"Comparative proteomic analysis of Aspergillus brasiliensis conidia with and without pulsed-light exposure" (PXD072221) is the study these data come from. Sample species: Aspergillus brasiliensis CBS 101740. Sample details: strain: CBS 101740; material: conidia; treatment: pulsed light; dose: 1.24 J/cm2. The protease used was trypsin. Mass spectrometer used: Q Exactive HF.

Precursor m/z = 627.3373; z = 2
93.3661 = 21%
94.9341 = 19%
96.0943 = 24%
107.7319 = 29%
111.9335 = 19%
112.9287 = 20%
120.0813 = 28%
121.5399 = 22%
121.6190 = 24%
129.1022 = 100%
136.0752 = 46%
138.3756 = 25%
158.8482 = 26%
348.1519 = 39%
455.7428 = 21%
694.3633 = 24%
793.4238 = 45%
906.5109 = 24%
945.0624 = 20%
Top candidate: SPYIVEVHGPR (90%)
Error: +2.9 ppm; Bond coverage: 3 of 10; Protein match: NmrA-like domain-containing protein (ASPBRDRAFT_436159, A0A1L9U2R2); Location: 205-215; Species: Aspergillus brasiliensis
Peak labels:
93.3661 = 21% ?
94.9341 = 19% ?
96.0943 = 24% ?
107.7319 = 29% ?
111.9335 = 19% ?
112.9287 = 20% ?
120.0813 = 28% ?
121.5399 = 22% ?
121.6190 = 24% ?
129.1022 = 100% ?
136.0752 = 46% imm(Y)
138.3756 = 25% ?
158.8482 = 26% ?
348.1519 = 39% b(3)
455.7428 = 21% ?
694.3633 = 24% y(6)
793.4238 = 45% y(7)
906.5109 = 24% y(8)
945.0624 = 20% ?